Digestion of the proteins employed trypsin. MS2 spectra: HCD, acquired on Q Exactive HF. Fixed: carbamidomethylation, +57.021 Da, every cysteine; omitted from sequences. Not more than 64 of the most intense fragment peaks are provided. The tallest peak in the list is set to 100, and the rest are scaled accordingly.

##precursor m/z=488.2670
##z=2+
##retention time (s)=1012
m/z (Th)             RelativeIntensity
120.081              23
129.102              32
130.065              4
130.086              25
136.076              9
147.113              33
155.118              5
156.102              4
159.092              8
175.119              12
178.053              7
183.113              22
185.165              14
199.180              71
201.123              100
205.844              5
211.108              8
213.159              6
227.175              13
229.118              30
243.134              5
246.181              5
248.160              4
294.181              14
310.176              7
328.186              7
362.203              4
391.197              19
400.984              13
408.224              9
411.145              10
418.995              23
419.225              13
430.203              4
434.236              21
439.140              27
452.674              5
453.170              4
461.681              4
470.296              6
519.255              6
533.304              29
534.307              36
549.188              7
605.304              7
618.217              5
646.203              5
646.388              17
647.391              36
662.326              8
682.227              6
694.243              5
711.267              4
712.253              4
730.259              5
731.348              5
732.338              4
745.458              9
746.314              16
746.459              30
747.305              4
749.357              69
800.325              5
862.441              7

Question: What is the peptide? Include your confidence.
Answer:
1. LISGWGNTK (confidence 99%)

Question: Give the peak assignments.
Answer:
- 147.11: y1
- 248.16: y2
- 362.20: y3
- 419.23: y4
- 605.30: y5
- 662.33: y6
- 749.36: y7
- 862.44: y8
- 227.18: b2
- 129.10: y1-H2O
- 130.09: y1-NH3
- 731.35: y7-H2O
- 732.34: y7-NH3
- 199.18: a2
- 159.09: immonium W

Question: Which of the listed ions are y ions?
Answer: y1, y2, y3, y4, y5, y6, y7 and y8.

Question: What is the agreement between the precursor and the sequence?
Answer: Calculated m/z 488.2665 implies an error of +0.9 ppm.

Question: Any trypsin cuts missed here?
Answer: No.